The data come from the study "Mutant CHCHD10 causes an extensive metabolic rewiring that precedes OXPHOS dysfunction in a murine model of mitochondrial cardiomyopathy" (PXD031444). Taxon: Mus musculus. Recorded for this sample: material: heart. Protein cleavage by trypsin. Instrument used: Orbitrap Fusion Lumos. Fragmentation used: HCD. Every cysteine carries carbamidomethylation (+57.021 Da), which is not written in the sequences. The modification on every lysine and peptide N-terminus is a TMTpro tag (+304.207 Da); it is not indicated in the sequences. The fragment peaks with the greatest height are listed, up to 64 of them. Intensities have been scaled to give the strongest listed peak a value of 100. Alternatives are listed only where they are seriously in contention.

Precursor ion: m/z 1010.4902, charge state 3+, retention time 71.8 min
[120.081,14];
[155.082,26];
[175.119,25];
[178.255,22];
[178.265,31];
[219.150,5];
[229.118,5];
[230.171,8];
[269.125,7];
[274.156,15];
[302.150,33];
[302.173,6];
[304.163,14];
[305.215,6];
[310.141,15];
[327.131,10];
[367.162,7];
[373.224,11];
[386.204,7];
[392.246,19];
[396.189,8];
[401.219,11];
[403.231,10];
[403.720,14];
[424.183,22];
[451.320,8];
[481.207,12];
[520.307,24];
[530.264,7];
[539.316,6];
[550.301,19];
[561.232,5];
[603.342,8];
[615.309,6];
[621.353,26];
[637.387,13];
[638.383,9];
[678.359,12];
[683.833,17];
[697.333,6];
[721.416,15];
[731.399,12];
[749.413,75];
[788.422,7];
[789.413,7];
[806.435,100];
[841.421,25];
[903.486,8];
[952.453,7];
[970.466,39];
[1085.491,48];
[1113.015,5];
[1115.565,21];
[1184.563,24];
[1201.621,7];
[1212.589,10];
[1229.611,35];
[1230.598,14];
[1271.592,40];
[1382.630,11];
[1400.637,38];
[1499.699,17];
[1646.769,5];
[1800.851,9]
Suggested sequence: SQTQGPPDNPGFVESVDEYQFVER - 0.99
Modified residues: only the fixed ones
Elemental formula: C127[13C]7H198N32[15N]2O46
Mass error: +3.7 ppm
Matched intensity: 81%
Cleavages seen: 21 of 23
Observed mass: 3028.449 Da
Peaks accounted for:
[120.081,14] = Imm-F;
[155.082,26] = internal GP;
[175.119,25] = y1;
[178.255,22] = ?;
[178.265,31] = ?;
[219.150,5] = ?;
[229.118,5] = internal VE;
[230.171,8] = ?;
[269.125,7] = internal NPG;
[274.156,15] = ?;
[302.150,33] = internal PGF;
[302.173,6] = ?;
[304.163,14] = y2;
[305.215,6] = cleaved tag;
[310.141,15] = internal PPD;
[327.131,10] = internal PDN;
[367.162,7] = internal GPPD;
[373.224,11] = ?;
[386.204,7] = y3-NH3;
[392.246,19] = b1;
[396.189,8] = ?;
[401.219,11] = internal PGFV;
[403.231,10] = y3;
[403.720,14] = ?;
[424.183,22] = internal PPDN;
[451.320,8] = ?;
[481.207,12] = internal PDNPG;
[520.307,24] = b2;
[530.264,7] = internal PGFVE;
[539.316,6] = ?;
[550.301,19] = y4;
[561.232,5] = ?;
[603.342,8] = b3-H2O;
[615.309,6] = ?;
[621.353,26] = b3;
[637.387,13] = ?;
[638.383,9] = ?;
[678.359,12] = y5;
[683.833,17] = ?;
[697.333,6] = ?;
[721.416,15] = a4;
[731.399,12] = b4-H2O;
[749.413,75] = b4;
[788.422,7] = b5-H2O;
[789.413,7] = b5-NH3;
[806.435,100] = b5;
[841.421,25] = y6;
[903.486,8] = b6;
[952.453,7] = y7-H2O;
[970.466,39] = y7;
[1085.491,48] = y8;
[1113.015,5] = ?;
[1115.565,21] = b8;
[1184.563,24] = y9;
[1201.621,7] = a9;
[1212.589,10] = b9-NH3;
[1229.611,35] = b9;
[1230.598,14] = ?;
[1271.592,40] = y10;
[1382.630,11] = y11-H2O;
[1400.637,38] = y11;
[1499.699,17] = y12;
[1646.769,5] = y13;
[1800.851,9] = y15